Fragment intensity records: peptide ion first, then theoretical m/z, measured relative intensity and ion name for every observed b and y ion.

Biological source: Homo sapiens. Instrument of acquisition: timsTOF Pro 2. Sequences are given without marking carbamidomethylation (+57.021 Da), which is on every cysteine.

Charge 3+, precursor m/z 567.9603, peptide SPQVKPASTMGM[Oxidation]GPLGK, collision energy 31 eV
313.151	66 = b3
403.699	67 = y8^2
412.219	65 = b4
414.271	69 = y4
448.745	74 = b9^2
471.293	100 = y5
540.314	31 = b5
542.776	72 = b11^2
581.783	37 = y12^2
618.328	28 = y6
644.805	51 = b13^2
645.831	58 = y13^2
675.349	47 = y7
695.365	48 = y14^2
708.404	4 = b7
759.394	68 = y15^2
795.436	47 = b8
806.390	54 = y8
807.921	59 = y16^2
896.484	47 = b9
907.438	42 = y9
994.470	41 = y10
1162.559	30 = y12
1290.654	29 = y13

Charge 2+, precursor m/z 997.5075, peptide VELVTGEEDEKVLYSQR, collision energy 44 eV
342.202	64 = b3
390.210	75 = y3
542.318	84 = b5
553.273	98 = y4
666.357	56 = y5
893.520	100 = y7
1022.563	74 = y8
1137.590	64 = y9
1395.675	39 = y11
1441.742	64 = b13
1553.744	63 = y13

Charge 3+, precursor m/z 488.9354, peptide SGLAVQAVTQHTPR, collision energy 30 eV
258.145	83 = b3
272.172	58 = y2
373.219	61 = y3
419.730	67 = y7^2
455.249	75 = y8^2
510.278	32 = y4
519.278	100 = y9^2
568.812	50 = y10^2
604.331	80 = y11^2
638.337	77 = y5
689.383	53 = y13^2
739.385	100 = y6
838.453	45 = y7
909.490	76 = y8
1037.549	44 = y9

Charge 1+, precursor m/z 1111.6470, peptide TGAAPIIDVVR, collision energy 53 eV
373.256	60 = y3
488.283	100 = y4
624.372	67 = b7
811.504	39 = y7
937.535	68 = b10

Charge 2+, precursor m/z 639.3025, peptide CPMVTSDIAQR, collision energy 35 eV
303.178	76 = y2
374.215	70 = y3
389.131	79 = b3
487.299	86 = y4
589.247	80 = b5
602.326	44 = y5
689.358	63 = y6
790.405	100 = y7
791.306	55 = b7
889.474	67 = y8
1020.514	62 = y9
1117.567	57 = y10

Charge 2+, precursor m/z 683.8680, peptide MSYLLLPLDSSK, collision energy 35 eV
382.143	99 = b3
495.227	64 = b4
646.341	100 = y6
759.425	67 = y7
1220.623	21 = b11

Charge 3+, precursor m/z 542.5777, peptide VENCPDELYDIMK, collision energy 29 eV
506.264	58 = y4
600.245	58 = b5
669.328	92 = y5
715.272	100 = b6
782.412	33 = y6
1120.462	73 = b9

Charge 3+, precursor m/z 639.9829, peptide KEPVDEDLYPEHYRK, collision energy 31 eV
466.277	70 = y3
603.336	46 = y4
813.362	43 = b7
830.902	100 = y13^2
895.423	86 = y14^2
926.447	39 = b8
1105.579	16 = y8